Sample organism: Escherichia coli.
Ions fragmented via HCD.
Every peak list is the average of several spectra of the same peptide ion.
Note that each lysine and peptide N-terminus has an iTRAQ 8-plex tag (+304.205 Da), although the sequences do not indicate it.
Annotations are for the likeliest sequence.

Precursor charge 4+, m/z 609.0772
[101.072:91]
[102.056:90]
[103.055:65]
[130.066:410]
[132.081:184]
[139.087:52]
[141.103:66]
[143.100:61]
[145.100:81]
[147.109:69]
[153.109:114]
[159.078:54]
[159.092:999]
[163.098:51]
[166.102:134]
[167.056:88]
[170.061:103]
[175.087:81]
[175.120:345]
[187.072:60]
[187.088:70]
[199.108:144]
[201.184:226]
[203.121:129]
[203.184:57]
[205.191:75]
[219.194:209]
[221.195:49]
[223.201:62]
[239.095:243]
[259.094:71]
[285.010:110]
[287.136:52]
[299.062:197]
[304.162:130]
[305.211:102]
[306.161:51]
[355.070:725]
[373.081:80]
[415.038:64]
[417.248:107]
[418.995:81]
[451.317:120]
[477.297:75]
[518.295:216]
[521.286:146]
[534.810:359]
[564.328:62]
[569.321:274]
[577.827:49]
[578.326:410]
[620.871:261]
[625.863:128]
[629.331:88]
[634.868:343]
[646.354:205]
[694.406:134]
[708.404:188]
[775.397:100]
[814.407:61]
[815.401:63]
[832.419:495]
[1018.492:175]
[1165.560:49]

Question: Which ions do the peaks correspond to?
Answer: 101.072: Imm-Q, 102.056: Imm-E, 159.078: GE-CO internal, 159.092: Imm-W, 175.120: y1, 187.072: GE internal, 287.136: y2-NH3, 304.162: y2, 305.211: cleaved tag, 417.248: y3, 477.297: b3++, 518.295: y4, 521.286: b2, 534.810: b4++, 569.321: b5-H2O++, 578.326: b5++, 625.863: b6-H2O++, 629.331: y5-NH3, 634.868: b6++, 646.354: y5, 708.404: b7++, 775.397: y6, 814.407: y7-H2O, 815.401: y7-NH3, 832.419: y7, 1018.492: y8, 1165.560: y9

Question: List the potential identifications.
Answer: TDKDSLFWGEQTIER
Confidence: high

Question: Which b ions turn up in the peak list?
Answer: b2, b3, b4, b5, b6 and b7.

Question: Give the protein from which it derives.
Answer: Uncharacterized protein YccJ (yccJ, P0AB14), residues 58 to 72.

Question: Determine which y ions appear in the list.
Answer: y1, y2, y3, y4, y5, y6, y7, y8 and y9.

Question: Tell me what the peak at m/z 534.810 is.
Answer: At m/z 534.810: b4++, corresponding to the first 4 residues (TDKD), charge 2+.